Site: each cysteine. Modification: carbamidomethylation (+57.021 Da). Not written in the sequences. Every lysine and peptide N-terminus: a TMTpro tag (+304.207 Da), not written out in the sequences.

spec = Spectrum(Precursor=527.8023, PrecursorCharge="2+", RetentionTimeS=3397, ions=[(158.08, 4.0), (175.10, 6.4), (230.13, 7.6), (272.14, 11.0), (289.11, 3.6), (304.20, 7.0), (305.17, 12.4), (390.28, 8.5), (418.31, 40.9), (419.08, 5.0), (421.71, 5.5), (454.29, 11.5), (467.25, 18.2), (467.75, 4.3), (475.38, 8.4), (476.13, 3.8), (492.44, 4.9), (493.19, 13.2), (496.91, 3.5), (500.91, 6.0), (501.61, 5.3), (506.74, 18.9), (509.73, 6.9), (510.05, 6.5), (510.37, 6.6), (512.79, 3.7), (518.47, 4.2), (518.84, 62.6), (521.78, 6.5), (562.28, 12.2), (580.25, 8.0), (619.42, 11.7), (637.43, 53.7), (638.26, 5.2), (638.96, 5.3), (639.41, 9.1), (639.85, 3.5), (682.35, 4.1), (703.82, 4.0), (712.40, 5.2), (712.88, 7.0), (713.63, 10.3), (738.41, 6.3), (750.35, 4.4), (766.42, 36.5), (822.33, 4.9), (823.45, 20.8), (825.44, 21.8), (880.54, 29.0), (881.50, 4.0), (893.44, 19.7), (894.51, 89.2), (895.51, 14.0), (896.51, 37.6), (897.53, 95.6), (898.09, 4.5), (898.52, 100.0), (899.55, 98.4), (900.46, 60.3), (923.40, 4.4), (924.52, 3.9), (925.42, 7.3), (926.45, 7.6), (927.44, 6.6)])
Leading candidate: LGSGFGGR [0.99]
Modifications: only the fixed ones
Calculated mass: 1053.5892 Da
Error: +0.8 ppm
Intensity explained: 31%
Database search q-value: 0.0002
Precursor neutral mass: 1053.590 Da
Stretches of unproven order: none
Fragment annotation:
175.10  y1
289.11  y3
493.19  y5
580.25  y6
637.43  y7
418.31  b1
475.38  b2
562.28  b3
619.42  b4
766.42  b5
823.45  b6
880.54  b7
158.08  y1-NH3
272.14  y3-NH3
390.28  a1
738.41  a5
518.84  precursor-H2O++
638.26  y7 isotope
881.50  b7 isotope

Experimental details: The sample originates from Streptomyces formicae. Experimental condition: material: whole-cell biomass; medium: SFM agar; time: 5 days growth. Proteolytic enzyme: trypsin. The mass spectrometer used was Orbitrap Eclipse, with CID as the fragmentation method. Fragments were measured at unit resolution, so match them within 0.5 m/z.